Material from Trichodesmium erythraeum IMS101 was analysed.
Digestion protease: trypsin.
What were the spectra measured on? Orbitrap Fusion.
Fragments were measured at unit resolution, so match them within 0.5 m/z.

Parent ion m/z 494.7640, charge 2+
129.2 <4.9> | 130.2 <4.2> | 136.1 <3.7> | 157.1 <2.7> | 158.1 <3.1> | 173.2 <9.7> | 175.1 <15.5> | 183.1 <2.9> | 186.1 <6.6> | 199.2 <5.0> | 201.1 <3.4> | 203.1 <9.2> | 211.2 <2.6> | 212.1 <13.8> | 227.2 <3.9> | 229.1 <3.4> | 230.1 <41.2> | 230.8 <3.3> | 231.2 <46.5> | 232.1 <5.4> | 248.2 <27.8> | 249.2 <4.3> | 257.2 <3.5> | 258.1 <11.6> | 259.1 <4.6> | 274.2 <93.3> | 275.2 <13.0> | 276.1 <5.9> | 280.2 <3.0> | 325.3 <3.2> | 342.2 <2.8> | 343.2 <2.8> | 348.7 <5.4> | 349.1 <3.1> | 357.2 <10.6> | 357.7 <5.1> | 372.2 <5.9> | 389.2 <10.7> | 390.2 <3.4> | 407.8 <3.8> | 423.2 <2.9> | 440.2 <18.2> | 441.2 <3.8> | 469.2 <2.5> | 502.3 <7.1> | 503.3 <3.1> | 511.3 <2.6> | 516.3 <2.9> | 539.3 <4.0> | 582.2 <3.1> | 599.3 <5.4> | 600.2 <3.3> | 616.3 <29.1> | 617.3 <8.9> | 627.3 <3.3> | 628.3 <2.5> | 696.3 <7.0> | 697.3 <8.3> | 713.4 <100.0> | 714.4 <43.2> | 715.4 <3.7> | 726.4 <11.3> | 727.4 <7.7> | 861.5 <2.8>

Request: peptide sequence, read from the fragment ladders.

Precursor m/z 494.7640 at 2+ works out to 987.513 Da neutral mass.

Stepping through the y ions from the C-terminus, beginning from water plus a proton (19.018):
y1 175.1: +156.1 = R
y2 274.2: +99.1 = V
y3 389.2: +115.0 = D
y4 502.3: +113.1 = L/I
y5 616.3: +114.0 = N
y6 713.4: +97.1 = P
Whole peptide (MH+) minus the last y ion: 275.1 = possibly C(+57.02) + D, or F + K/Q, or K/Q + M(+15.99) (order not shown)

These steps get as far as {275.1}PNLDVR, leaving the gaps open. Mass does not tell L from I, so L stands for either.

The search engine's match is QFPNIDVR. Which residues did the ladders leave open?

275.1 Da is QF, whose residues add up to 275.127.
Peptide mass: 987.514 Da (calculated).

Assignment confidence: high, 99%
Fragment annotation:
y1-H2O 157.1
y1-NH3 158.1
y1 175.1
a2 248.2
y2-NH3 257.2
b2-H2O 258.1
y2 274.2
y6++ 357.2
y3-NH3 372.2
y3 389.2
y3 M+1 390.2
b4-H2O 469.2
y4 502.3
y4 M+1 503.3
b5-H2O 582.2
y5-NH3 599.3
y5 616.3
y5 M+1 617.3
y6-NH3 696.3
b6-H2O 697.3
y6 713.4
y6 M+1 714.4